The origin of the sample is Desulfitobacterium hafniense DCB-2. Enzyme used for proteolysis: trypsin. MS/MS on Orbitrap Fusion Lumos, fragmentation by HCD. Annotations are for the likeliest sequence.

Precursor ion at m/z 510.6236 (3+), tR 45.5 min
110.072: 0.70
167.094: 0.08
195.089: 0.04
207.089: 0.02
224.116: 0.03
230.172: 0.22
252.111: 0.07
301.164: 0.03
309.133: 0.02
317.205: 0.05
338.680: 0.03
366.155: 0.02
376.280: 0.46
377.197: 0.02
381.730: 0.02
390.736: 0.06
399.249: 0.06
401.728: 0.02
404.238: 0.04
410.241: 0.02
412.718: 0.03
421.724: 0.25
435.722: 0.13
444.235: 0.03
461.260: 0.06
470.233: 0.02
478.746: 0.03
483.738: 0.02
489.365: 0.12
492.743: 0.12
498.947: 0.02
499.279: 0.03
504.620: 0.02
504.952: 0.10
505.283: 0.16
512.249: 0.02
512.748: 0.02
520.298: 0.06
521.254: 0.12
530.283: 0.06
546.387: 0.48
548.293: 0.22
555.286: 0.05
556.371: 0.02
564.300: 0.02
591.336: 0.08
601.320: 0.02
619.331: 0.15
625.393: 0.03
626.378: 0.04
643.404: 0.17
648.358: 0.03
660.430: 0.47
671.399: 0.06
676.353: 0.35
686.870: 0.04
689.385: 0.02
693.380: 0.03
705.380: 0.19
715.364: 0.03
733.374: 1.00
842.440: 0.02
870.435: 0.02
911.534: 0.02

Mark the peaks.
y(1) 376.280; y(2) 489.365; y(3) 546.387; y(4) 660.430; y(5)^2+ 399.249; y(7) 911.534; b(1) 317.205; b(2) 404.238; b(3) 461.260; b(4) 548.293; b(5) 619.331; b(6) 676.353; b(7) 733.374; b(8) 870.435; b(8)^2+ 435.722; b(9)^2+ 492.743; b(10)^2+ 521.254; y(4)-17 643.404; y(5)-17^2+ 390.736; b(4)-18 530.283; b(5)-18 601.320; b(7)-18 715.364; b(9)-18^2+ 483.738; b(10)-18^2+ 512.249; a(4) 520.298; a(5) 591.336; a(6) 648.358; a(7) 705.380; a(8) 842.440; parent-18^3+ 504.620; parent-17^3+ 504.952; internal-GH-28 167.094; internal-GH 195.089; internal-HN-28 224.116; internal-HN 252.111; internal-GHN 309.133; internal-GGHN 366.155; imm H 110.072; tag ion 230.172; parent-17^3+ iso1 505.283; b(10)-18^2+ iso1 512.748

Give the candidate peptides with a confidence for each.
[+229.1629]-SSGSAGGHNGIK[+229.1629]
Estimated probability: 99%

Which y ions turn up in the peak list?
y1, y2, y3, y4, y5 and y7.

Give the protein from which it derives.
Peptidyl-tRNA hydrolase (pth, B8FZA5), residues 103 to 114.